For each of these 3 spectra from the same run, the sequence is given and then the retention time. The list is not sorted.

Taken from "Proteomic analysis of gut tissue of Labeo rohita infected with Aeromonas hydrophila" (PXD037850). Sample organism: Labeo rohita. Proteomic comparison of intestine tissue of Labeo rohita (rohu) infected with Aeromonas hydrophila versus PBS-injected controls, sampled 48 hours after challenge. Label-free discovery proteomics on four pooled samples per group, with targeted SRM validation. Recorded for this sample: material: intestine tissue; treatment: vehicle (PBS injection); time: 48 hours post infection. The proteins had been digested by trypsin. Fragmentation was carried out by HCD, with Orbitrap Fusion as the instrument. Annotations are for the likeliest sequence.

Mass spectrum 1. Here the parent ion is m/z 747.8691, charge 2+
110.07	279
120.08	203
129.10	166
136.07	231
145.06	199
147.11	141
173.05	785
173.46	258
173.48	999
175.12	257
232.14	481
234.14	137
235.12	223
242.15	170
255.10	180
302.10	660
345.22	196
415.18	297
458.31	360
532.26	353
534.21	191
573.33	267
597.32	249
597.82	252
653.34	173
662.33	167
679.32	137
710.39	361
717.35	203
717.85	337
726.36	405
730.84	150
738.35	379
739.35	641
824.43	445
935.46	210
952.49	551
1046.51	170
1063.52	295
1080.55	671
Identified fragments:
y1 +R 175.12
y2 +G 232.14
y3 +I 345.22
y4 +L 458.31
y5 +D 573.33
y6 +H 710.39
y7 +N 824.43
y8 +Q 952.49
y9 +Q 1080.55
y10^2 +I 597.32
b1 +[Carbamyl]-E 173.05
b2 +E 302.10
b3 +I 415.18
y8-NH3 935.46
y9-NH3 1063.52
y9-NH3^2 532.26
a1 145.06
parent-NH3^2 739.35
int. IQ 242.15
H immonium 110.07
y10^2 isotope 597.82
Peptide: [Carbamyl]-EEIQQNHDLIGR (probable)
tR = 50.1 min

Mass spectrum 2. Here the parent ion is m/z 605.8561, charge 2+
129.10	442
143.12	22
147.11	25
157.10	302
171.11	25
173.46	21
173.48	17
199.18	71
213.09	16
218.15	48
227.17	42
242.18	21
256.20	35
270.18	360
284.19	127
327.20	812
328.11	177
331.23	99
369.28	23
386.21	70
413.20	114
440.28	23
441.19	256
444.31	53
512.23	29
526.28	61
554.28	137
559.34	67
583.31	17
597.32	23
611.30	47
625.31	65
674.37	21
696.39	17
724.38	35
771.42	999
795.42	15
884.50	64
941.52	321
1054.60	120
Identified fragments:
y1 +K 147.11
y2 +A 218.15
y3 +I 331.23
y4 +I 444.31
y5 +D 559.34
y6 +D 674.37
y7 +P 771.42
y7^2 386.21
y8 +I 884.50
y9 +G 941.52
y10 +I 1054.60
b1 +[Carbamyl]-I 157.10
b2 +I 270.18
b3 +G 327.20
b4 +I 440.28
a1 129.10
a2 242.18
int. IG-CO 143.12
int. IG 171.11
int. II-CO 199.18
int. PD 213.09
int. II 227.17
int. IGI 284.19
int. PDD 328.11
int. IPDD 441.19
int. PDDII 554.28
int. PDDIIA 625.31
Peptide: [Carbamyl]-IIGIPDDIIAK (probable)
tR = 99.2 min

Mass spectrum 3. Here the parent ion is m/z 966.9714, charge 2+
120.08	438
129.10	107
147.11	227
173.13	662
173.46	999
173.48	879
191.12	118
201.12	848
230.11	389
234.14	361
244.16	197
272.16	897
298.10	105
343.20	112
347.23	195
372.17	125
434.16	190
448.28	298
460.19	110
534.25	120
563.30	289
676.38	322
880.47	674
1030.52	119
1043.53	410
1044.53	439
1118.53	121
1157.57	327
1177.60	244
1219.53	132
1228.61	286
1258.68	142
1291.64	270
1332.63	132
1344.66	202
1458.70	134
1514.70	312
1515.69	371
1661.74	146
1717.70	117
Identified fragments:
y1 +K 147.11
y2 +S 234.14
y3 +L 347.23
y4 +T 448.28
y5 +D 563.30
y6 +L 676.38
y8 +GF 880.47
y9 +Y 1043.53
y10 +N 1157.57
y11 +A 1228.61
y14 +GND 1514.70
y15 +F 1661.74
b2 +SL 201.12
b3 +A 272.16
y1-H2O 129.10
a2 173.13
a3 244.16
int. FGND 434.16
F immonium 120.08
y9 isotope 1044.53
y14 isotope 1515.69
Peptide: SLAFGNDANYGFLDTLSK (confident)
tR = 90.4 min